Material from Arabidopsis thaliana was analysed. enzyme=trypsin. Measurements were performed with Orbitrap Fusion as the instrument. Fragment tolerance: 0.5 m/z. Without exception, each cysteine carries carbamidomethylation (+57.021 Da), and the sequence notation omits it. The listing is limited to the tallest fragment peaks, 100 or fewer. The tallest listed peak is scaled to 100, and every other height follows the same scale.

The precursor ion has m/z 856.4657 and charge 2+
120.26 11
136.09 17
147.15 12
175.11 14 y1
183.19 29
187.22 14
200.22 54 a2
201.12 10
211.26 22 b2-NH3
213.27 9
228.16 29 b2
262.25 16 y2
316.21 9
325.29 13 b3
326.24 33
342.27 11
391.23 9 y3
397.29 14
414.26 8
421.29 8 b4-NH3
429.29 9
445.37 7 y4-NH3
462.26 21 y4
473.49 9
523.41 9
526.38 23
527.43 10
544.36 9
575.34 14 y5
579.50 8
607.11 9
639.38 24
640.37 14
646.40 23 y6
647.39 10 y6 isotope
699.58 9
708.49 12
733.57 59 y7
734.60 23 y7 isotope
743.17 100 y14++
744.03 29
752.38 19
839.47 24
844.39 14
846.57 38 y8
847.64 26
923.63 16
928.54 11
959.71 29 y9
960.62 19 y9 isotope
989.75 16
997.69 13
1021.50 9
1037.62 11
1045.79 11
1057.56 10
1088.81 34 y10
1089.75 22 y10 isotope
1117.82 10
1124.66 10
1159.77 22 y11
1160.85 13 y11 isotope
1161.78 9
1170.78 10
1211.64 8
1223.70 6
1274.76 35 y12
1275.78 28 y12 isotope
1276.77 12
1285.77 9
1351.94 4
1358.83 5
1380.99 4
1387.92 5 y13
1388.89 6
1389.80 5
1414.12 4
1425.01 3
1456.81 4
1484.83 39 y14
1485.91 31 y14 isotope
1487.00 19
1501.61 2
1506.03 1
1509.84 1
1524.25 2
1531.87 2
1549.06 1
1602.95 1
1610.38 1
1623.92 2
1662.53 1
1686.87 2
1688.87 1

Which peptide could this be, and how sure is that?
  NLPIDAELLSAIAESR [very high]

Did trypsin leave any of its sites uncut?
No, none.

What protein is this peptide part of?
Disease resistance protein RPP2A (RPP2A, F4JT78), residues 50 to 65; number of other genes with the same peptide: 1.

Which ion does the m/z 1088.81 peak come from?
At m/z 1088.81 the ion is y10, which denotes the last 10 residues (ELLSAIAESR), charge 1+.